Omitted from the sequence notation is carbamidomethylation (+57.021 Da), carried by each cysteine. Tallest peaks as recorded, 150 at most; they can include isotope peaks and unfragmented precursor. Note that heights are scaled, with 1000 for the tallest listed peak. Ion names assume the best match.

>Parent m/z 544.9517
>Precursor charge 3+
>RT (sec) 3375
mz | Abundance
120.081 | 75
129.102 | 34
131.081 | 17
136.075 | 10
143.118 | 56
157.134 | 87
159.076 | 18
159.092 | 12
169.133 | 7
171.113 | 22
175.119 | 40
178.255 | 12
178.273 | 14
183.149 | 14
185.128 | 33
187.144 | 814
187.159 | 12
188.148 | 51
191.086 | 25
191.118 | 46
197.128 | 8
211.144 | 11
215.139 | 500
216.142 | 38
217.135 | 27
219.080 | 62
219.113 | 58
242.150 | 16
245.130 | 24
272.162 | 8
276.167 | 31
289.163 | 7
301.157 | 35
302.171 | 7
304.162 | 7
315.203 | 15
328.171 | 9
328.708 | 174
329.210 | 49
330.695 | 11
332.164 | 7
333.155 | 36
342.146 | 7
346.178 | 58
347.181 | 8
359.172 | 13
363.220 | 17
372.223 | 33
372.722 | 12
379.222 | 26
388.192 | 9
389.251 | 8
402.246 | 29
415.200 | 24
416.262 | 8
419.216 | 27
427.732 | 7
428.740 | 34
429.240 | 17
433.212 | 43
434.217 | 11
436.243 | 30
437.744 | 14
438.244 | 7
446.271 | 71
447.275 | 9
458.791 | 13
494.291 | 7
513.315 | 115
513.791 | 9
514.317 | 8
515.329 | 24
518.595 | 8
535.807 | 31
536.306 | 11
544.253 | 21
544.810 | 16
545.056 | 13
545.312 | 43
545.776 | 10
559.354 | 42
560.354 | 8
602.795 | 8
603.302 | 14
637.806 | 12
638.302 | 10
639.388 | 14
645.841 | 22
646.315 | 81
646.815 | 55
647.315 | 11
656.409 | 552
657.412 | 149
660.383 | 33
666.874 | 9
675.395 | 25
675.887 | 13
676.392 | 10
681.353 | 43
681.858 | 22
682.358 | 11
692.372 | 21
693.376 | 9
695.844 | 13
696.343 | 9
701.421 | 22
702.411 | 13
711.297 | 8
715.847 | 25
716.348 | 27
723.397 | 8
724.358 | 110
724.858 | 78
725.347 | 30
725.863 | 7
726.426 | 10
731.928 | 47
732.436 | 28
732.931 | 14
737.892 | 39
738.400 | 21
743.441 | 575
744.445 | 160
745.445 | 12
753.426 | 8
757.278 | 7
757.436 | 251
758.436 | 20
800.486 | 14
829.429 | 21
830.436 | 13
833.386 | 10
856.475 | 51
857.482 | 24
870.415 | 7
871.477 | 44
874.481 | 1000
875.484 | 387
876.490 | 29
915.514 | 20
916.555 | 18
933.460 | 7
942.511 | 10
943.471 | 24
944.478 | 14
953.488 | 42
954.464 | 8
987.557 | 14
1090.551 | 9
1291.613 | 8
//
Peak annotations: 175.12 -> y1 +R, 289.16 -> y2 +N, 402.25 -> y3 +L, 515.33 -> y4 +I, 701.42 -> y5 +W, 800.49 -> y6 +V, 915.51 -> y7 +D, 645.84 -> y10++ +CSK, 681.35 -> y11++ +A, 737.89 -> y12++ +L, 159.08 -> b2 +SA, 272.16 -> b3 +L, 833.39 -> b8, 513.79 -> y8-NH3++, 131.08 -> a2, 159.09 -> immonium W, 681.86 -> y11++ iso1, 682.36 -> y11++ iso2, 738.40 -> y12++ iso1
Top candidate: SALACSKDVWILNR, 0.80
Measured neutral mass: 1631.833 Da
Probably mixed in: TLMSPLGITR (2+, m/z 544.81): 215.14 -> b2, 276.17 -> y2, 346.18 -> b3, 389.25 -> y3, 433.21 -> b4, 446.27 -> y4, 559.35 -> y5, 656.41 -> y6, 743.44 -> y7, 874.48 -> y8

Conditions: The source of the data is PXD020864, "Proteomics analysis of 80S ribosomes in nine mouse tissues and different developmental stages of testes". Organism of origin: Mus musculus. The sample: material: kidney; time: adult; extract: 80S ribosome (monosome) proteins. Proteolysis was carried out with trypsin. Fragmentation was carried out by HCD, with Orbitrap Fusion Lumos as the instrument.